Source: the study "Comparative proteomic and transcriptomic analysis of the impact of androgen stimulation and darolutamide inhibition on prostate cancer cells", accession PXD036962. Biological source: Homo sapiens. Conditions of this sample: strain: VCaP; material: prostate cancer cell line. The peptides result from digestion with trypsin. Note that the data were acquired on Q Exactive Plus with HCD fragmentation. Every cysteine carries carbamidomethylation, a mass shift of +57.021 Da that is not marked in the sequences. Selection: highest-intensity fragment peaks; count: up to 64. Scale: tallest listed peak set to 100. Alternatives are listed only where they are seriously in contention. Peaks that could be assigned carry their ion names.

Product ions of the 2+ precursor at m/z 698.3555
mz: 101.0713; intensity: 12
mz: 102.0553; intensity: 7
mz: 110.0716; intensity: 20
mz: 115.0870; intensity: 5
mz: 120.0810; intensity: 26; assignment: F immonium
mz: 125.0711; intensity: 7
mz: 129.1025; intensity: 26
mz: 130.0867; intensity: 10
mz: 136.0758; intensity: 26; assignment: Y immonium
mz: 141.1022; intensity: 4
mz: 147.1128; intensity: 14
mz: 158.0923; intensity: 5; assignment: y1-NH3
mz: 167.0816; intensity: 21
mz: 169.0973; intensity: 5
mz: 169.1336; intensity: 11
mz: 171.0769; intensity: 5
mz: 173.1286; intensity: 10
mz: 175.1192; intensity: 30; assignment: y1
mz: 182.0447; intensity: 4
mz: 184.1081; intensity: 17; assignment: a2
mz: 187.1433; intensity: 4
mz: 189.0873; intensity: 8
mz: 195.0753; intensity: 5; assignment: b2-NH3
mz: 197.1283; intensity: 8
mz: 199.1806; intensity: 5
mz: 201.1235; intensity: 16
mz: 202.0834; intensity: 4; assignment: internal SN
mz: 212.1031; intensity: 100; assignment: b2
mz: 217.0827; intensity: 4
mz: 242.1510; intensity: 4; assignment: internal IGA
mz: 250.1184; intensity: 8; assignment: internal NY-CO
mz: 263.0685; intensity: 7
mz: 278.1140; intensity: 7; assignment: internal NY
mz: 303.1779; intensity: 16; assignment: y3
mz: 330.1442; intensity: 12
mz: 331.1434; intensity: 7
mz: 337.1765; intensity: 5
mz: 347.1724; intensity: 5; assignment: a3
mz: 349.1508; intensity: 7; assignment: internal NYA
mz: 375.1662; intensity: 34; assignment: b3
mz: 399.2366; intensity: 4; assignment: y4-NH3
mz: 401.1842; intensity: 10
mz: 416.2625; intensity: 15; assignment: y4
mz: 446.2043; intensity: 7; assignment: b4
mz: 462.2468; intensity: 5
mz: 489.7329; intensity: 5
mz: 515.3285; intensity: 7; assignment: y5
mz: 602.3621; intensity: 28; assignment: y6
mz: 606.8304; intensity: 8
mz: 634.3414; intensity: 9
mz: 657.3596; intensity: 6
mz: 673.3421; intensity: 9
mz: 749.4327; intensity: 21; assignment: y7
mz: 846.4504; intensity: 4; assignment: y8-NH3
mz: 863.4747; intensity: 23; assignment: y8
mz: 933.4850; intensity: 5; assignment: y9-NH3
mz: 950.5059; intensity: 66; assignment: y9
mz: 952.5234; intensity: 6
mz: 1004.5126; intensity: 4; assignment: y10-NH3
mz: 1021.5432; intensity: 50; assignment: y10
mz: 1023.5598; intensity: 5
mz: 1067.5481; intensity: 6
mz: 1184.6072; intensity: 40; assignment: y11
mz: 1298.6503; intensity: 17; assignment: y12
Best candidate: PNYASNFSVIGAR
Assignment confidence: 99%
Molecular formula: C62H94N18O19
Calculated monoisotopic mass: 1394.6943 Da
Share of listed intensity explained: 66%
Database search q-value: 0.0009
Species: Homo sapiens
Precursor neutral mass: 1394.696 Da
Stretches of unproven order: G11-A12